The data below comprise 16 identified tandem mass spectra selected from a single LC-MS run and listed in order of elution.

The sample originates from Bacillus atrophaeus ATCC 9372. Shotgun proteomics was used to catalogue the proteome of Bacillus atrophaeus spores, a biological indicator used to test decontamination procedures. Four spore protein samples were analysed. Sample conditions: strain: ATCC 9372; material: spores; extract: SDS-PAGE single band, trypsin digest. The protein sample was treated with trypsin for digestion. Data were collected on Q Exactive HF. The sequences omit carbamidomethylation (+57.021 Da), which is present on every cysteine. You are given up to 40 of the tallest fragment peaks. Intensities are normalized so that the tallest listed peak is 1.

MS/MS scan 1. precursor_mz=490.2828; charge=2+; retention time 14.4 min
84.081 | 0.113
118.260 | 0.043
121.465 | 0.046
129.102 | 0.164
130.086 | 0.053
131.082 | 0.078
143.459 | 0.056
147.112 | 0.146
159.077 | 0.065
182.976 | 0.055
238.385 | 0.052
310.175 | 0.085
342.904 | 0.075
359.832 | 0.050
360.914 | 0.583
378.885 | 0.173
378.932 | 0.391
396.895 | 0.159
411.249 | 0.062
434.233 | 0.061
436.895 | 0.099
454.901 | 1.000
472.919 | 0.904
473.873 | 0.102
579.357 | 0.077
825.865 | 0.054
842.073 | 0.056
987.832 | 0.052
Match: SANKAVVYK (confidence 0.90)
Elemental formula: C44H74N12O13
Calculated mass: 978.5498 Da
Backbone bonds with an ion: 4 of 8
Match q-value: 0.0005
Organism: Bacillus atrophaeus
Fragment matches:
m/z 84.081: K-NH3 immonium
m/z 129.102: y1-H2O
m/z 130.086: y1-NH3
m/z 131.082: a2
m/z 147.112: y1
m/z 159.077: b2
m/z 310.175: y2
m/z 411.249: y7++
m/z 579.357: y5

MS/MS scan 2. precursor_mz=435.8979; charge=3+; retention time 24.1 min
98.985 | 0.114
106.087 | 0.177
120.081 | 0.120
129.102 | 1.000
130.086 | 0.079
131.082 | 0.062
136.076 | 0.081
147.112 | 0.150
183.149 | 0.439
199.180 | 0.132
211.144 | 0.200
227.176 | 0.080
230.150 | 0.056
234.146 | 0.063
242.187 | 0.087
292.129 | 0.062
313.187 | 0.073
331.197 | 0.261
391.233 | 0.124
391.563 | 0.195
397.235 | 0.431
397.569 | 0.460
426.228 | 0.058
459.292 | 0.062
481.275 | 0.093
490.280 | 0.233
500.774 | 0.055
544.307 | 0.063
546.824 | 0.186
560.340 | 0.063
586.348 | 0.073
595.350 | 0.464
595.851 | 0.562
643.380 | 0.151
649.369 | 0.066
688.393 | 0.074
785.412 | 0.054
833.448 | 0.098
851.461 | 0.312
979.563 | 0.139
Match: TGFSKEQPNAVK (confidence 0.90)
Elemental formula: C57H92N16O19
Calculated mass: 1304.6725 Da
Backbone bonds with an ion: 3 of 11
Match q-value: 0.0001
Organism: Bacillus atrophaeus
Fragment matches:
m/z 120.081: F immonium
m/z 129.102: y1-H2O
m/z 130.086: y1-NH3
m/z 131.082: a2
m/z 147.112: y1
m/z 500.774: y9++
m/z 785.412: y7
Likely interfering peptide: IPLKYQTKPSK, charge 3, m/z 434.93; its peaks: b2 211.144, y2 234.146, y3 331.197, y4 459.292, y5 560.340, y7 851.461, y8 979.563

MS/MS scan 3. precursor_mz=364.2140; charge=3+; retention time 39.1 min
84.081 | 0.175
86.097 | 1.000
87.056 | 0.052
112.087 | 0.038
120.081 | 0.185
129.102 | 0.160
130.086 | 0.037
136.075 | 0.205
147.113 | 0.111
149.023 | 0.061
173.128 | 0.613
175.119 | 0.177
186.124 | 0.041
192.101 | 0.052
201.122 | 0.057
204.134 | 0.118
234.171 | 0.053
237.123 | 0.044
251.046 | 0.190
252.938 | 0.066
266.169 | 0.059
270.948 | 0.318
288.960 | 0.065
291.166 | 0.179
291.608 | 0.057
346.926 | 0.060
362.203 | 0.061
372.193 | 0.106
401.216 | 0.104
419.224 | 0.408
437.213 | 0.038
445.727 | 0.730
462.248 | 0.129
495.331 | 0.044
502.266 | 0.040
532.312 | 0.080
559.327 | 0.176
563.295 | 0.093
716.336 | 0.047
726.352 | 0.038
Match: M(+15.99)KIGIIGASGK (confidence 0.99)
Elemental formula: C47H87N13O14S
Calculated mass: 1089.6216 Da
Backbone bonds with an ion: 6 of 10
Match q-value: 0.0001
Organism: Bacillus atrophaeus
Fragment matches:
m/z 84.081: K-NH3 immonium
m/z 86.097: L/I immonium
m/z 129.102: y1-H2O
m/z 130.086: y1-NH3
m/z 147.113: y1
m/z 186.124: y2-H2O
m/z 204.134: y2
m/z 291.166: y3
m/z 362.203: y4
m/z 372.193: b3-NH3
m/z 401.216: y5-H2O
m/z 419.224: y5
m/z 495.331: b5-CH4SO
m/z 532.312: y6
m/z 559.327: b5

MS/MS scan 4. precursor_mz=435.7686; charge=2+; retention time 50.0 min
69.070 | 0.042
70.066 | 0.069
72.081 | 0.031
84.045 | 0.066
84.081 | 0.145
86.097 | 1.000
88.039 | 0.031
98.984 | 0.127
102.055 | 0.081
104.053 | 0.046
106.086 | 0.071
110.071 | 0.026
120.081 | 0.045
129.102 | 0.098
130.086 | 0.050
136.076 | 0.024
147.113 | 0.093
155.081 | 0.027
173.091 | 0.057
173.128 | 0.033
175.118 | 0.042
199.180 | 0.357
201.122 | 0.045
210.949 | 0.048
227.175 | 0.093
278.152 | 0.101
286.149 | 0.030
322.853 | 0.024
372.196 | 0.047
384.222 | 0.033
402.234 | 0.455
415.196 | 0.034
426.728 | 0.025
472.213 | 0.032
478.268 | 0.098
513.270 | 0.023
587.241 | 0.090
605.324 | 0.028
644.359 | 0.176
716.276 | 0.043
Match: IILEPGTK (confidence 0.90)
Elemental formula: C40H71N9O12
Calculated mass: 869.5222 Da
Backbone bonds with an ion: 3 of 7
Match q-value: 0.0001
Organism: Bacillus atrophaeus
Fragment matches:
m/z 70.066: P immonium
m/z 84.045: E-H2O immonium
m/z 84.081: K-NH3 immonium
m/z 86.097: L/I immonium
m/z 102.055: E immonium
m/z 129.102: y1-H2O
m/z 130.086: y1-NH3
m/z 147.113: y1
m/z 155.081: int. PG
m/z 199.180: a2
m/z 227.175: b2
m/z 384.222: y4-H2O
m/z 402.234: y4
m/z 513.270: y5-H2O
m/z 644.359: y6
Likely interfering peptide: REEGDEISLMK, charge 3, m/z 436.21; its peaks: y2 278.152, b2 286.149, b3 415.196, b4 472.213, y4 478.268, b5 587.241

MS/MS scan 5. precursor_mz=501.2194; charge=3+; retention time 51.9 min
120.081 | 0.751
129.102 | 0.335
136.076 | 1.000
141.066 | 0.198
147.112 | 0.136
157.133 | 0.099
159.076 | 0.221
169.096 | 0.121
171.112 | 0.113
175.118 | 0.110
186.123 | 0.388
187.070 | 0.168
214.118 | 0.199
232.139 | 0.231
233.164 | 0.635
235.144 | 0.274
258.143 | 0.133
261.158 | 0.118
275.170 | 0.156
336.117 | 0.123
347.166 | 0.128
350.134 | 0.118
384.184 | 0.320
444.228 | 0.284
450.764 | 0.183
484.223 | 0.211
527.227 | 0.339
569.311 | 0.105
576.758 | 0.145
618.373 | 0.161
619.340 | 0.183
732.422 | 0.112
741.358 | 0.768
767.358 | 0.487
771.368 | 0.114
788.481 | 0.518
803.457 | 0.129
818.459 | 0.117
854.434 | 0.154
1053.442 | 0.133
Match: GEYVGNDPWHDGR (confidence 0.99)
Elemental formula: C65H88N20O22
Calculated mass: 1500.6382 Da
Backbone bonds with an ion: 8 of 12
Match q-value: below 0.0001
Organism: Bacillus atrophaeus
Fragment matches:
m/z 136.076: Y immonium
m/z 159.076: a2
m/z 175.118: y1
m/z 187.070: b2
m/z 232.139: y2
m/z 347.166: y3
m/z 350.134: b3
m/z 384.184: y6++
m/z 484.223: y4
m/z 527.227: y9++
m/z 576.758: y10++
m/z 767.358: y6
m/z 1053.442: y9

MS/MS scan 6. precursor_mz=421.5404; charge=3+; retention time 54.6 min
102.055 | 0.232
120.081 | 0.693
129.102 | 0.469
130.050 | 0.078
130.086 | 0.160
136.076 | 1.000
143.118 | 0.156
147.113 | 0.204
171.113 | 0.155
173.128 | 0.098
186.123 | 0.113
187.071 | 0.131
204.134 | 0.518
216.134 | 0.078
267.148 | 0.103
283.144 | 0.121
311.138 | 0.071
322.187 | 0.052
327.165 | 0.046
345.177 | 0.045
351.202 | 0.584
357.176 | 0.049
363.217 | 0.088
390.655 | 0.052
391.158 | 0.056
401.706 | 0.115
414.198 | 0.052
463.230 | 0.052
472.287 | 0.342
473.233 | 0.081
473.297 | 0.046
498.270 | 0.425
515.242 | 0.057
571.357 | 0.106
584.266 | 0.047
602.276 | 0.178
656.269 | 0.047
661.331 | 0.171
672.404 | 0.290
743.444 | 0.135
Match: SKEAGEYFFGK (confidence 0.99)
Elemental formula: C59H83N13O18
Calculated mass: 1261.5979 Da
Backbone bonds with an ion: 8 of 10
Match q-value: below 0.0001
Organism: Bacillus atrophaeus
Fragment matches:
m/z 102.055: E immonium
m/z 120.081: F immonium
m/z 129.102: y1-H2O
m/z 130.086: y1-NH3
m/z 136.076: Y immonium
m/z 147.113: y1
m/z 186.123: y2-H2O
m/z 187.071: int. GE
m/z 204.134: y2
m/z 216.134: b2
m/z 283.144: int. YF-CO
m/z 311.138: int. YF
m/z 327.165: b3-H2O
m/z 345.177: b3
m/z 351.202: y3
m/z 473.233: b5
m/z 498.270: y4
m/z 515.242: y9-H2O++
m/z 584.266: b6-H2O
m/z 602.276: b6
m/z 661.331: y5

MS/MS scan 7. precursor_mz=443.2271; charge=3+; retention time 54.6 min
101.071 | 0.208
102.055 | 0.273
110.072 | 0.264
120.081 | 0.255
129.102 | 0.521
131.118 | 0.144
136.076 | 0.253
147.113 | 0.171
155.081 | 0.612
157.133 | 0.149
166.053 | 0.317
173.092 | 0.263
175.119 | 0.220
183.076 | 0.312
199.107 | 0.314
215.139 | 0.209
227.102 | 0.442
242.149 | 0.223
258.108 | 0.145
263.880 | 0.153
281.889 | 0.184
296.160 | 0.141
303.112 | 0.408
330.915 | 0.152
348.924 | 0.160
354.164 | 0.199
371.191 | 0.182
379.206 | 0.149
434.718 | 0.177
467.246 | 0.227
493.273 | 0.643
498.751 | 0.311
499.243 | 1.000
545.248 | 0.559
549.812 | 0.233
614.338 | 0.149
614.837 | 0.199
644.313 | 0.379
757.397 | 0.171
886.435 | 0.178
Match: EALQELVNKHM(+15.99) (confidence 0.99)
Elemental formula: C56H94N16O19S
Calculated mass: 1326.6602 Da
Backbone bonds with an ion: 6 of 10
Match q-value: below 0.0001
Organism: Bacillus atrophaeus
Fragment matches:
m/z 101.071: Q immonium
m/z 102.055: a1
m/z 110.072: H immonium
m/z 166.053: y1
m/z 173.092: a2
m/z 183.076: b2-H2O
m/z 242.149: int. LQ
m/z 258.108: int. QE
m/z 296.160: b3-H2O
m/z 303.112: y2
m/z 371.191: int. LQE
m/z 379.206: y6++
m/z 434.718: y7-H2O++
m/z 498.751: y8-H2O++
m/z 499.243: y8-NH3++
m/z 545.248: y4
m/z 644.313: y5
m/z 757.397: y6
m/z 886.435: y7

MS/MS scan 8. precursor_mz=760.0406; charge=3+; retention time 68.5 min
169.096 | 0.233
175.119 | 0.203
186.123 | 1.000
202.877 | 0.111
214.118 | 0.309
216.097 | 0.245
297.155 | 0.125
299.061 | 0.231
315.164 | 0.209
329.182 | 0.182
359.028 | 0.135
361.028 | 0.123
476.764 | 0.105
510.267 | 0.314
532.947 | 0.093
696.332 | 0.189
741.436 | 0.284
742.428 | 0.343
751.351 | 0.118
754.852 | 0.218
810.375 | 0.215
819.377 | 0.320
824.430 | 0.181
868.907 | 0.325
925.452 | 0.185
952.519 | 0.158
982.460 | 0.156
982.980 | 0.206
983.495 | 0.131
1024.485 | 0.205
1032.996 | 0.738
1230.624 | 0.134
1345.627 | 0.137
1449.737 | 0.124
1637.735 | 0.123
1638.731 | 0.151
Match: NVTNLVEYDYDKKADAYTR (confidence 0.99)
Elemental formula: C100H152N26O35
Calculated mass: 2277.0913 Da
Backbone bonds with an ion: 13 of 18
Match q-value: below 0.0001
Organism: Bacillus atrophaeus
Fragment matches:
m/z 175.119: y1
m/z 186.123: a2
m/z 214.118: b2
m/z 216.097: int. TN
m/z 297.155: b3-H2O
m/z 315.164: b3
m/z 329.182: int. TNL
m/z 476.764: y8++
m/z 510.267: y4
m/z 696.332: y6
m/z 754.852: y12++
m/z 810.375: y13-H2O++
m/z 819.377: y13++
m/z 824.430: y7
m/z 868.907: y14++
m/z 925.452: y15++
m/z 952.519: y8
m/z 982.460: y16++
m/z 1024.485: y17-NH3++
m/z 1032.996: y17++
m/z 1230.624: y10
m/z 1345.627: y11
m/z 1637.735: y13
m/z 1638.731: y13 M+1

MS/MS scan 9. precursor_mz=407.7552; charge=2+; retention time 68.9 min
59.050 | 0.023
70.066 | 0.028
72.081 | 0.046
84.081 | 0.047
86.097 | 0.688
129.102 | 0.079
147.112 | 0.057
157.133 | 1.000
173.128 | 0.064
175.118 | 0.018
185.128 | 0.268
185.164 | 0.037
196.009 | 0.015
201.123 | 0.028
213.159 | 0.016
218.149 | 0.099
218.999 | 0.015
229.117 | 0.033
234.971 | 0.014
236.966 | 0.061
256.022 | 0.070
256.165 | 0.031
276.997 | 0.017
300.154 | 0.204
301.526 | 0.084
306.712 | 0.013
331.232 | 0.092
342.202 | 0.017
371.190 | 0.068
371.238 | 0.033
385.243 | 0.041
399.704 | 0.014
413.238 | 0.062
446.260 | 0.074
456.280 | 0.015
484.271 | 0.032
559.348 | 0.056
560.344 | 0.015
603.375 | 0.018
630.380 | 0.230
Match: AIALDLAK (confidence 0.99)
Elemental formula: C37H67N9O11
Calculated mass: 813.4960 Da
Backbone bonds with an ion: 6 of 7
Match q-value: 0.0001
Organism: Bacillus atrophaeus
Fragment matches:
m/z 84.081: K-NH3 immonium
m/z 86.097: L/I immonium
m/z 129.102: y1-H2O
m/z 147.112: y1
m/z 157.133: a2
m/z 185.128: b2
m/z 201.123: y2-NH3
m/z 218.149: y2
m/z 229.117: int. LD
m/z 256.165: b3
m/z 300.154: int. ALD
m/z 331.232: y3
m/z 342.202: int. LDL
m/z 413.238: int. IALD
m/z 446.260: y4
m/z 456.280: a5
m/z 484.271: b5
m/z 559.348: y5
m/z 630.380: y6

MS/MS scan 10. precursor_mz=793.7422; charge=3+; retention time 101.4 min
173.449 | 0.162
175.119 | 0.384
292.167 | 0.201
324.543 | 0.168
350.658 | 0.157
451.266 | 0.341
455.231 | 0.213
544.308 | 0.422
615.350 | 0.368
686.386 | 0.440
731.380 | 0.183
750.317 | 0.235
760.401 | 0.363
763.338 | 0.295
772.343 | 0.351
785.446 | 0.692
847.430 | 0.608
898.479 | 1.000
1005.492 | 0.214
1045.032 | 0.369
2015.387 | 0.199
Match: YKYEPLGQGFLHVSPPDLYR (confidence 0.90)
Elemental formula: C113H163N27O30
Calculated mass: 2378.2059 Da
Backbone bonds with an ion: 7 of 19
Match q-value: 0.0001
Organism: Bacillus atrophaeus
Fragment matches:
m/z 175.119: y1
m/z 292.167: b2
m/z 451.266: y3
m/z 455.231: b3
m/z 760.401: y6
m/z 847.430: y7
m/z 898.479: y16++

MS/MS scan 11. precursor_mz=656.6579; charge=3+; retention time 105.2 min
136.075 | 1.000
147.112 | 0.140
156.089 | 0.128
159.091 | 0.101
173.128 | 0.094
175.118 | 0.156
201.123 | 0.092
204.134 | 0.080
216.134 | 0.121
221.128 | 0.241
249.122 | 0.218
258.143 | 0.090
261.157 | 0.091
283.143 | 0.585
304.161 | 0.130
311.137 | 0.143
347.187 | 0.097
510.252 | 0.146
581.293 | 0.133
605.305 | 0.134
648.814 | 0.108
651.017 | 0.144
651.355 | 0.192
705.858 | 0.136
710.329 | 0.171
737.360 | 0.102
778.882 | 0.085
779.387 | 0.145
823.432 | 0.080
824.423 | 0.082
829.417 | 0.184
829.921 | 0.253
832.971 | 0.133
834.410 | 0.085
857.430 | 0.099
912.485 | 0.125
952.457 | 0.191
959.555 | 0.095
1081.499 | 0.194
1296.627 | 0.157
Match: YFTFLSKEEIEAYAEK (confidence 0.99)
Elemental formula: C93H134N18O29
Calculated mass: 1966.9564 Da
Backbone bonds with an ion: 11 of 15
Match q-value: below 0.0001
Organism: Bacillus atrophaeus
Fragment matches:
m/z 136.075: Y immonium
m/z 147.112: y1
m/z 173.128: int. LS-CO
m/z 201.123: int. LS
m/z 216.134: int. SK
m/z 221.128: int. FT-CO
m/z 249.122: int. FT
m/z 258.143: y2-H2O
m/z 261.157: int. FL
m/z 283.143: a2
m/z 311.137: b2
m/z 347.187: y3
m/z 510.252: y4
m/z 581.293: y5
m/z 605.305: y10++
m/z 648.814: y11++
m/z 710.329: y6
m/z 778.882: y13++
m/z 779.387: y13++ M+1
m/z 829.417: y14++
m/z 829.921: y14++ M+1
m/z 952.457: y8
m/z 1081.499: y9
m/z 1296.627: y11

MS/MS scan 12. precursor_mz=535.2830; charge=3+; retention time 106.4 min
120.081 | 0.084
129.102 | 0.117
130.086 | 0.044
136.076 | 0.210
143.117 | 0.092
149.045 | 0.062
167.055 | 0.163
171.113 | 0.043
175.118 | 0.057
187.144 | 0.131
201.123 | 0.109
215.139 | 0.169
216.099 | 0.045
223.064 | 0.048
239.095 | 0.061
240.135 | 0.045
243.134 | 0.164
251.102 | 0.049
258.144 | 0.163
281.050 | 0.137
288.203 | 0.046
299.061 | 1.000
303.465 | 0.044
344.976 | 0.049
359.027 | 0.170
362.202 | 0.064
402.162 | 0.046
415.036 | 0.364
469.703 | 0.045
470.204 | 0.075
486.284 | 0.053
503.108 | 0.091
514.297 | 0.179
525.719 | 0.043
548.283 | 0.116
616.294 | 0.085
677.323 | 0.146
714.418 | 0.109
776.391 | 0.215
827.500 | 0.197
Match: TLNTADIVVEWSQK (confidence 0.90)
Elemental formula: C71H114N18O24
Calculated mass: 1602.8253 Da
Backbone bonds with an ion: 6 of 13
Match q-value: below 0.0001
Organism: Bacillus atrophaeus
Fragment matches:
m/z 129.102: y1-H2O
m/z 130.086: y1-NH3
m/z 187.144: a2
m/z 215.139: b2
m/z 258.144: y2-NH3
m/z 362.202: y3
m/z 402.162: int. NTAD
m/z 548.283: y4
m/z 616.294: b6
m/z 677.323: y5
m/z 776.391: y6

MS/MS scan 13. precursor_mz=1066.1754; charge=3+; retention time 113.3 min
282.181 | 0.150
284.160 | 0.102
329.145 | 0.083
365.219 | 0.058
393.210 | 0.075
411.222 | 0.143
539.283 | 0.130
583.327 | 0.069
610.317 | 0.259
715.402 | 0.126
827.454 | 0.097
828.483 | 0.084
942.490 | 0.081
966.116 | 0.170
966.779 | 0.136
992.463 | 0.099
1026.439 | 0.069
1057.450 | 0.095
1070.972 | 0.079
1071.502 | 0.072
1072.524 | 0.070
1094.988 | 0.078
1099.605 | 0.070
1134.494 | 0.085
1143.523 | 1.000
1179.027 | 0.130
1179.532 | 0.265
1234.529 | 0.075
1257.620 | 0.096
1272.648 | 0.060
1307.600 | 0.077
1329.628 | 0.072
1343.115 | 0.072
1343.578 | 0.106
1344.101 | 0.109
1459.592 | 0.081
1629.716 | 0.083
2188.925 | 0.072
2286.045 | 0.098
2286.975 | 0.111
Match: TSIPLAEQAPPMTTEEQDWEDFYEKIK (confidence 0.90)
Elemental formula: C143H214N32O49S
Calculated mass: 3195.4958 Da
Backbone bonds with an ion: 9 of 26
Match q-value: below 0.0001
Organism: Bacillus atrophaeus
Fragment matches:
m/z 282.181: int. PLA
m/z 284.160: b3-H2O
m/z 329.145: int. AEQ
m/z 411.222: int. PLAE
m/z 539.283: int. PLAEQ
m/z 610.317: int. PLAEQA
m/z 827.454: y6
m/z 942.490: y7
m/z 1094.988: y17++
m/z 1134.494: y18-H2O++
m/z 1143.523: y18++
m/z 1179.027: y19++
m/z 1179.532: y19++ M+1
m/z 1234.529: y20-NH3++
m/z 1257.620: y9
m/z 1307.600: y21++
m/z 1343.115: y22++
m/z 1629.716: y12
m/z 2286.045: y18

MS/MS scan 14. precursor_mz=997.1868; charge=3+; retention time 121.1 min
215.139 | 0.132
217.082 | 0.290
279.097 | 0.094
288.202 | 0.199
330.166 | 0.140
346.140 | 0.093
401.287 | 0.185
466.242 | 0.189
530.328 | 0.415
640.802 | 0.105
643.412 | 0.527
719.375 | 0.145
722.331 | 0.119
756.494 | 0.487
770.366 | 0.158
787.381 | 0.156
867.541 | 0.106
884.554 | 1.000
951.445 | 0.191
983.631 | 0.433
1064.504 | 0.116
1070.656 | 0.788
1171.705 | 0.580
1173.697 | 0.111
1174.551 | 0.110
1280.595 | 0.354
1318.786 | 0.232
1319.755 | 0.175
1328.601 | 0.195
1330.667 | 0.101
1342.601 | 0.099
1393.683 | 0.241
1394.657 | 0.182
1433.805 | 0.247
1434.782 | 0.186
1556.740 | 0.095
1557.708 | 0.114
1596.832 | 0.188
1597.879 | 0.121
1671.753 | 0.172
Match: SEITENLYSKDIYDFTSVQILELIR (confidence 0.99)
Elemental formula: C135H213N31O45
Calculated mass: 2988.5332 Da
Backbone bonds with an ion: 16 of 24
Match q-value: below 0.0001
Organism: Bacillus atrophaeus
Fragment matches:
m/z 215.139: int. IT
m/z 217.082: b2
m/z 279.097: int. YD
m/z 288.202: y2
m/z 330.166: b3
m/z 401.287: y3
m/z 530.328: y4
m/z 640.802: b11++
m/z 643.412: y5
m/z 756.494: y6
m/z 787.381: b7
m/z 884.554: y7
m/z 951.445: b16-H2O++
m/z 983.631: y8
m/z 1070.656: y9
m/z 1171.705: y10
m/z 1280.595: b11
m/z 1318.786: y11
m/z 1393.683: b12
m/z 1433.805: y12
m/z 1556.740: b13
m/z 1671.753: b14

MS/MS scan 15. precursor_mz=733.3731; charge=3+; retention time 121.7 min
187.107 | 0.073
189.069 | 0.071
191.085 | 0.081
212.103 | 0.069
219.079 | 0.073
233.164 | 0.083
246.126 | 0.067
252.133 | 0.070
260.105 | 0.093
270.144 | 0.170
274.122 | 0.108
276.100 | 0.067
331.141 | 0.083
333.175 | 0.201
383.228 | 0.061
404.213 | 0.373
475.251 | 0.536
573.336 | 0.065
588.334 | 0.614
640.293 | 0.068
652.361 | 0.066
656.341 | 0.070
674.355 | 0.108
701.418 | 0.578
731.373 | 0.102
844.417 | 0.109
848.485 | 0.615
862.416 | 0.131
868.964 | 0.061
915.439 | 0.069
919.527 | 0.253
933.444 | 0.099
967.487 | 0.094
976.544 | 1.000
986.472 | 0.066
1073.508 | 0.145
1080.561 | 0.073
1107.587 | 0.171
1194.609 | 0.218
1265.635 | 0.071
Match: VSTICIGMAASMGAFLLAAGEK (confidence 0.99)
Elemental formula: C95H160N24O29S3
Calculated mass: 2197.0945 Da
Backbone bonds with an ion: 15 of 21
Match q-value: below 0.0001
Organism: Bacillus atrophaeus
Fragment matches:
m/z 187.107: b2
m/z 189.069: int. GM
m/z 191.085: int. SM-CO
m/z 219.079: int. SM
m/z 246.126: int. IC-CO
m/z 260.105: int. GMA
m/z 270.144: b3-H2O
m/z 274.122: int. IC
m/z 276.100: int. SMG
m/z 331.141: int. CIG
m/z 333.175: y3
m/z 383.228: b4-H2O
m/z 404.213: y4
m/z 475.251: y5
m/z 588.334: y6
m/z 656.341: b6-H2O
m/z 674.355: b6
m/z 701.418: y7
m/z 731.373: b7
m/z 844.417: b8-H2O
m/z 848.485: y8
m/z 862.416: b8
m/z 915.439: b9-H2O
m/z 919.527: y9
m/z 933.444: b9
m/z 976.544: y10
m/z 986.472: b10-H2O
m/z 1073.508: b11-H2O
m/z 1107.587: y11
m/z 1194.609: y12
m/z 1265.635: y13

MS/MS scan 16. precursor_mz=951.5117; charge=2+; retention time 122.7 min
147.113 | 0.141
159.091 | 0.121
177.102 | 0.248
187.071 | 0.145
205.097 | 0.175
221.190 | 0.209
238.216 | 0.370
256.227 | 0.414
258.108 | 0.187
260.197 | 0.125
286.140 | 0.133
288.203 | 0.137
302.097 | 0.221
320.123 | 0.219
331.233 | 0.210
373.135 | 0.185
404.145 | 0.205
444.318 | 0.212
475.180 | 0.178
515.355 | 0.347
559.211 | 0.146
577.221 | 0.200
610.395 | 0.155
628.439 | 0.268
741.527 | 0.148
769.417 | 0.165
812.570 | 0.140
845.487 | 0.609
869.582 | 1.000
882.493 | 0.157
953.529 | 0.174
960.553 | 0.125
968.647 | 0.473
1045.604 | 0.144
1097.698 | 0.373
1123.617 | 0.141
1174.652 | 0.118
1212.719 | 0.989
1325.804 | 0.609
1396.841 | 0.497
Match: GFDGEALDEVGAIIALALK (confidence 0.99)
Elemental formula: C86H140N20O28
Calculated mass: 1901.0146 Da
Backbone bonds with an ion: 15 of 18
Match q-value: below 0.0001
Organism: Bacillus atrophaeus
Fragment matches:
m/z 147.113: y1
m/z 177.102: a2
m/z 187.071: int. GE
m/z 205.097: b2
m/z 258.108: int. GEA
m/z 260.197: y2
m/z 286.140: int. EVG
m/z 302.097: int. DGE
m/z 320.123: b3
m/z 331.233: y3
m/z 373.135: int. DGEA
m/z 444.318: y4
m/z 515.355: y5
m/z 559.211: b6-H2O
m/z 577.221: b6
m/z 628.439: y6
m/z 741.527: y7
m/z 869.582: y9
m/z 968.647: y10
m/z 1097.698: y11
m/z 1212.719: y12
m/z 1325.804: y13
m/z 1396.841: y14